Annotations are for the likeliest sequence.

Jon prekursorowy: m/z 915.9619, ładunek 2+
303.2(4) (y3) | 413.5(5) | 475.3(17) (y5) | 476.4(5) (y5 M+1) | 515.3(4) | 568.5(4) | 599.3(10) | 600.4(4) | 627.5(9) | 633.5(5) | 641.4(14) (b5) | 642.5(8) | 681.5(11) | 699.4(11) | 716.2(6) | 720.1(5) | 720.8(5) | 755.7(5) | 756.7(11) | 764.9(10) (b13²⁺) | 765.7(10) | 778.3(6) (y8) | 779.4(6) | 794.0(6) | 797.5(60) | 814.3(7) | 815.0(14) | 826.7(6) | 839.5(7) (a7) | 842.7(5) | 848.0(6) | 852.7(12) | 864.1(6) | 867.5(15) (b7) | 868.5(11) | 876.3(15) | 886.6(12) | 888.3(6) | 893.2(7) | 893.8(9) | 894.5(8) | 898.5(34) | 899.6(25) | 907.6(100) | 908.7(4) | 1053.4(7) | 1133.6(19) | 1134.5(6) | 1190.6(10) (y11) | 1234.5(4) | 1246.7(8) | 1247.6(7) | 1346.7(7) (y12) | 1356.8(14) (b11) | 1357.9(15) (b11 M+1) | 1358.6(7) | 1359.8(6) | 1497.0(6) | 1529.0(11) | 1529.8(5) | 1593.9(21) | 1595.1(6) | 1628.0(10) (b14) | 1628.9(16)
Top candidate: LFSHRPEWSTDTAVGK
Confidence: 99%
Mods: none; Molecular formula: C82H123N23O25; Calculated mass: 1829.9060 Da; Precursor error: +1.7 ppm; Cleavages seen: 7 of 15; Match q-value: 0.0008; Precursor neutral mass: 1829.909 Da; Stretches of unproven order: L1-H4, P6-E7, S9-D11, T12-A13, G15-K16

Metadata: Sample organism: Cutibacterium granulosum DSM 20700. The digestion used trypsin. These are CID spectra acquired on Orbitrap Fusion Lumos. Fragments were measured at unit resolution, so match them within 0.5 m/z.